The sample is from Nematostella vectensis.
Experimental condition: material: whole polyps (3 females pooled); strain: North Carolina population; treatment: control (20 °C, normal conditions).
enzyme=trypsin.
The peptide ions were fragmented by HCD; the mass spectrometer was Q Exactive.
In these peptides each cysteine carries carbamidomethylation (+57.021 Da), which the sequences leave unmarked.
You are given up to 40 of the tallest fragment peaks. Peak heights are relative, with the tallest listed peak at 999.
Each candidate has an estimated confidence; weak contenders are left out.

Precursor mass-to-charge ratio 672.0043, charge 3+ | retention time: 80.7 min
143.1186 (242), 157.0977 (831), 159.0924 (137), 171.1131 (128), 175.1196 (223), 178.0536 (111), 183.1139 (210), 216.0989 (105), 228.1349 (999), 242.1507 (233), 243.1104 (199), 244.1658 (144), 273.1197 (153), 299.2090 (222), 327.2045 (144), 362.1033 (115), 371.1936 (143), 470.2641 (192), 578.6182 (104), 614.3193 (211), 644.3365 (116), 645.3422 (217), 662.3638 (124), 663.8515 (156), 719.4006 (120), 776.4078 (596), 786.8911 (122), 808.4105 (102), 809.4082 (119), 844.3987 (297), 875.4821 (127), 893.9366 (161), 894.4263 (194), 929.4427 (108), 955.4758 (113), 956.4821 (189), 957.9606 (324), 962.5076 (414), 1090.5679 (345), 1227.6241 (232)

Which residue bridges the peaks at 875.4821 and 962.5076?
Between the peaks lies a gap of 87.0255, matching serine (S), for which the residue mass is 87.0320.

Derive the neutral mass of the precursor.
Take the m/z, subtract 1.00728, multiply what remains by 3, and you get 2012.991 Da.

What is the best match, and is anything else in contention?
VGAVDMDVHQSVGGPYNIR
ID confidence: 0.99

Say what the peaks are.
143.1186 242 internal AV-CO
157.0977 831 b_2
159.0924 137 unassigned
171.1131 128 internal AV
175.1196 223 y_1
178.0536 111 unassigned
183.1139 210 unassigned
216.0989 105 internal QS
228.1349 999 b_3
242.1507 233 unassigned
243.1104 199 unassigned
244.1658 144 unassigned
273.1197 153 unassigned
299.2090 222 a_4
327.2045 144 b_4
362.1033 115 internal DMD
371.1936 143 unassigned
470.2641 192 unassigned
578.6182 104 unassigned
614.3193 211 y_11++
644.3365 116 unassigned
645.3422 217 y_5-NH3
662.3638 124 y_5
663.8515 156 y_12++
719.4006 120 unassigned
776.4078 596 y_7
786.8911 122 y_14++
808.4105 102 unassigned
809.4082 119 unassigned
844.3987 297 y_15++
875.4821 127 y_8
893.9366 161 y_16++
894.4263 194 unassigned
929.4427 108 unassigned
955.4758 113 unassigned
956.4821 189 unassigned
957.9606 324 y_18++
962.5076 414 y_9
1090.5679 345 y_10
1227.6241 232 y_11